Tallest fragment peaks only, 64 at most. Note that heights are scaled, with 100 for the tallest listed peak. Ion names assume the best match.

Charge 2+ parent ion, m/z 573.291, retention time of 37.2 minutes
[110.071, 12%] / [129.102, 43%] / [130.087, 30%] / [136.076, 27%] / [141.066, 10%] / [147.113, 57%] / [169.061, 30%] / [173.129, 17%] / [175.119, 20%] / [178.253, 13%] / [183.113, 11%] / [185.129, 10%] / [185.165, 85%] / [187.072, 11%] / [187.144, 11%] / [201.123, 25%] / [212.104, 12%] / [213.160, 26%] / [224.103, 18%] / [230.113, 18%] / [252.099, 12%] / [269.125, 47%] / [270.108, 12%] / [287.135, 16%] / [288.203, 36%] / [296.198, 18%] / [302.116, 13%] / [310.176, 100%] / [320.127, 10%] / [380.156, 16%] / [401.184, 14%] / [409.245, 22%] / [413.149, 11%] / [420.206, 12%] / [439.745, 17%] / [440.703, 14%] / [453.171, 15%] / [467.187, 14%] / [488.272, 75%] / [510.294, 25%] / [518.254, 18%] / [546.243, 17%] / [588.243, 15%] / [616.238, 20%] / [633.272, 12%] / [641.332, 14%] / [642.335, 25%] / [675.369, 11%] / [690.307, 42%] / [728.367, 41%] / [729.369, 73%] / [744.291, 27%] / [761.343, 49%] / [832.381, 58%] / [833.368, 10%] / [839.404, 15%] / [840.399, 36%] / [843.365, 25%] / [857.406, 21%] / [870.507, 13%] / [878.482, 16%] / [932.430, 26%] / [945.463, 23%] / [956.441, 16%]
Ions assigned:
- a2, 173.129
- y1, 175.119
- b2-H2O, 183.113
- b2, 201.123
- y2, 288.203
- b3-H2O, 296.198
- y4, 518.254
- y6, 690.307
- y7, 761.343
- y8, 832.381
- y9, 945.463
Putative IDs:
* VTIAAGN[Deamidated]DDLR (prob. 0.98)
Modifications: deamidation on N7
Calculated mass: 1144.5724 Da
Explained intensity: 20%
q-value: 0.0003
Neutral mass: 1144.567 Da
Residues the ladder does not order: V1-T2, G6-N7

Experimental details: The sample originates from Moorella thermoacetica ATCC 39073. Recorded for this sample: strain: ATCC 39073. The digestion used trypsin. Instrument used: Orbitrap Fusion Lumos. Fragmentation used: HCD.